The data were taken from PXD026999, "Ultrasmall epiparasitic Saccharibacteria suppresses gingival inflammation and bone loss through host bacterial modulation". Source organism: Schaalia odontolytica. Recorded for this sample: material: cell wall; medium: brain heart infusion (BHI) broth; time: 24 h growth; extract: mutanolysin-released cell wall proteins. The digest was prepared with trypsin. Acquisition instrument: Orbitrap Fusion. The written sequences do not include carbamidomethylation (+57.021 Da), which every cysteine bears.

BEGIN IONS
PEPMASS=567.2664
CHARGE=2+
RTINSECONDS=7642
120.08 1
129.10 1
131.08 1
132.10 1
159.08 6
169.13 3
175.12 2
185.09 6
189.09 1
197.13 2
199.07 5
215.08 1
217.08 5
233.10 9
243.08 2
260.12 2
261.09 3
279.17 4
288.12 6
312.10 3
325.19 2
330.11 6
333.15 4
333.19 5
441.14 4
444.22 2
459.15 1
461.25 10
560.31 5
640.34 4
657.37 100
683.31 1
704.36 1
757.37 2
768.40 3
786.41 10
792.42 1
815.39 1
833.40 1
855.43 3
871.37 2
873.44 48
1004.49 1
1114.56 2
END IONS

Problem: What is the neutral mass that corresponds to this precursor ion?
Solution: It is 1132.518 Da, since (m/z − 1.00728) × 2 gives that value.

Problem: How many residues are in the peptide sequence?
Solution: The peptide has 10 residues.

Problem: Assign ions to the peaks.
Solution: y1 (175.12) | y3 (333.19) | y4 (461.25) | y5 (560.31) | y6 (657.37) | y7 (786.41) | y8 (873.44) | y9 (1004.49) | b2 (261.09) | y4-NH3 (444.22) | y6-NH3 (640.34) | y7-H2O (768.40) | y8-H2O (855.43) | b2-H2O (243.08) | b3-H2O (330.11) | b4-H2O (459.15) | a2 (233.10) | SA-CO internal (131.08) | SA internal (159.08) | PV-CO internal (169.13) | SE-CO internal (189.09) | PV internal (197.13) | SE-H2O internal (199.07) | SE internal (217.08) | PVQ internal (325.19)

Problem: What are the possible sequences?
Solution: EMSEPVQSAR (prob. 0.99)

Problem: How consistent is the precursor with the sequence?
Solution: Referenced to the computed m/z of 567.2664, the error is 0.0 ppm.

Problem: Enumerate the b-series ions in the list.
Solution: b2.

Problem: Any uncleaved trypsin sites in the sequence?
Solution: No.